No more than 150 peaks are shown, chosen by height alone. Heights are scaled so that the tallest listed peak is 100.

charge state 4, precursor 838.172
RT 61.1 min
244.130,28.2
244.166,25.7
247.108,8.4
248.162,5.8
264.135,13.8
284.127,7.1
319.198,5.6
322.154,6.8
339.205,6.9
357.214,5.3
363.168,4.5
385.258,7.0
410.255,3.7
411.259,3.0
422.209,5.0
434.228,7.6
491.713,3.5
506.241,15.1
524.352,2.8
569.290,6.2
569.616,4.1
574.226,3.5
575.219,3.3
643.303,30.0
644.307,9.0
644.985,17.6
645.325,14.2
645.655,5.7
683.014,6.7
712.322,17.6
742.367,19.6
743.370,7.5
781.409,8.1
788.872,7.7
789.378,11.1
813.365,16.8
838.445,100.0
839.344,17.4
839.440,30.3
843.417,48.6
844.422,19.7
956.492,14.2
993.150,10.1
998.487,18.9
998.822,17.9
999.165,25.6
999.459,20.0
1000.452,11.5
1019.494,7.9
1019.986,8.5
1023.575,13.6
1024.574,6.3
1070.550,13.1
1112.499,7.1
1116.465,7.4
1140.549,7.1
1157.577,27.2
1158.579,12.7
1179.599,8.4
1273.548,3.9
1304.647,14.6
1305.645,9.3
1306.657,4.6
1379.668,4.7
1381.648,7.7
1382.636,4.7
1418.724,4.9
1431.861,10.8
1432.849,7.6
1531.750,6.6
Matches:
1. IDKPDAASEDELRQHLNLFSNITVHNNMK 90%
Calculated monoisotopic mass: 3348.6521 Da
Intensity explained: 48%
Bonds covered: 12 of 28
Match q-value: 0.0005
Source protein: Small GTP-binding protein sar1 (PF3D7_0416800, Q8I1S0)
Position in protein: 131-159
Organism: Plasmodium falciparum
Measured neutral mass: 3348.659 Da
What each peak is:
- int(DK), 244.130
- int(PDA), 284.127
- y5++, 322.154
- b3-H2O, 339.205
- b3, 357.214
- y6-NH3++, 363.168
- y7++, 422.209
- y4, 506.241
- b5, 569.290
- y5, 643.303
- y5 isotope, 644.307
- b17+++, 644.985
- b17+++ isotope, 645.325
- b17+++ 2nd isotope, 645.655
- y6, 742.367
- y6 isotope, 743.370
- y7, 843.417
- y7 isotope, 844.422
- y8, 956.492
- y26+++, 998.487
- y26+++ isotope, 998.822
- y26+++ 2nd isotope, 999.165
- y9, 1070.550
- b20++, 1140.549
- y10, 1157.577
- y10 isotope, 1158.579
- y11, 1304.647
- y11 isotope, 1305.645
- y11 2nd isotope, 1306.657
- y13, 1531.750

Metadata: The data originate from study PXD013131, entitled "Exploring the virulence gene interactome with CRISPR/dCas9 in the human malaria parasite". The analysed material came from Plasmodium falciparum 3D7. Formaldehyde cross-linked ring-stage parasites, nuclear chromatin sonicated, anti-HA immunoprecipitation of dCas9-3HA, on-bead trypsin/LysC digestion, C18 StageTip desalting; nanoLC-MS/MS data-dependent label-free on Q Exactive HF-X. Sample conditions: strain: 3D7. Proteins were proteolysed with trypsin. Instrument and fragmentation method: Q Exactive HF-X, HCD.